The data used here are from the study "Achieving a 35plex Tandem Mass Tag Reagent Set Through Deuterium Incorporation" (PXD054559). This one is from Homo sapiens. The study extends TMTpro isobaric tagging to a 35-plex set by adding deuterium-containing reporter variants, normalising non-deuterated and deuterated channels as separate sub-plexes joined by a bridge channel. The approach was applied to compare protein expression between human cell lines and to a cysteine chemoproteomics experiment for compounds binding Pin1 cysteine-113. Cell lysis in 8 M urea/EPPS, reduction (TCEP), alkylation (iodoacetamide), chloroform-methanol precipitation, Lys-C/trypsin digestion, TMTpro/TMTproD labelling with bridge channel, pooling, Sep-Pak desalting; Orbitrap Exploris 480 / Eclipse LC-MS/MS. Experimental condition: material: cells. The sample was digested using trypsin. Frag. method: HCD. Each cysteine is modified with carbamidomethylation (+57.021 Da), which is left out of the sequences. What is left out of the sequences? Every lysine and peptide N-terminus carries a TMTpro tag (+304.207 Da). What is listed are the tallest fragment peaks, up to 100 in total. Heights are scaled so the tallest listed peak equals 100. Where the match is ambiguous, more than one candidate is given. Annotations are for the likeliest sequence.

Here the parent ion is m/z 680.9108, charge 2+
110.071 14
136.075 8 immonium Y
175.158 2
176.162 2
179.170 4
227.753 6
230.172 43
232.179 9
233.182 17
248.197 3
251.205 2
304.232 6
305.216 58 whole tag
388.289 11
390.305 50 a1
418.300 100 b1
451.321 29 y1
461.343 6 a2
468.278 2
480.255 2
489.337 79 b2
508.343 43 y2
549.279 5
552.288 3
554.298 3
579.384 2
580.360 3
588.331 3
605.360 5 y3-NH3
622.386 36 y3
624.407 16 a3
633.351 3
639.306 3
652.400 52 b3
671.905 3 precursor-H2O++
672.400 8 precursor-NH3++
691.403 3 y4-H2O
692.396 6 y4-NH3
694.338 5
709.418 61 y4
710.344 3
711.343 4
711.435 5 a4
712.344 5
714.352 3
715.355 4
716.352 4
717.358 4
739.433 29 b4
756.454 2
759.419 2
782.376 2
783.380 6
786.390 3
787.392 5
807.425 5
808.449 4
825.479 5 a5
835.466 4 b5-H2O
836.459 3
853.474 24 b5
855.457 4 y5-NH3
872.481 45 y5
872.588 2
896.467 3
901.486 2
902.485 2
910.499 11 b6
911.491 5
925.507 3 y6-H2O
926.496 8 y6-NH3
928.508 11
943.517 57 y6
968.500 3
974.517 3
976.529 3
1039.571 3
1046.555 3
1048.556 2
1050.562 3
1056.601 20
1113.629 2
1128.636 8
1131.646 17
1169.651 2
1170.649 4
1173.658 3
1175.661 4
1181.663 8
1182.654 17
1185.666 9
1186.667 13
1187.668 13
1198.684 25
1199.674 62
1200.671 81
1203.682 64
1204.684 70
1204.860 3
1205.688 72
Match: LAYSNGK
Estimated confidence: secure
Modified residues: only the fixed ones | Formula: C49[13C]14H103N11[15N]4O17 | Calculated mass: 1359.8007 Da | Mass error: +4.6 ppm | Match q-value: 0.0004 | Protein match: Exportin-1 (XPO1, O14980) | Residues: 306-312 | Species: Homo sapiens | Precursor neutral mass: 1359.807 Da | Residues the ladder does not order: none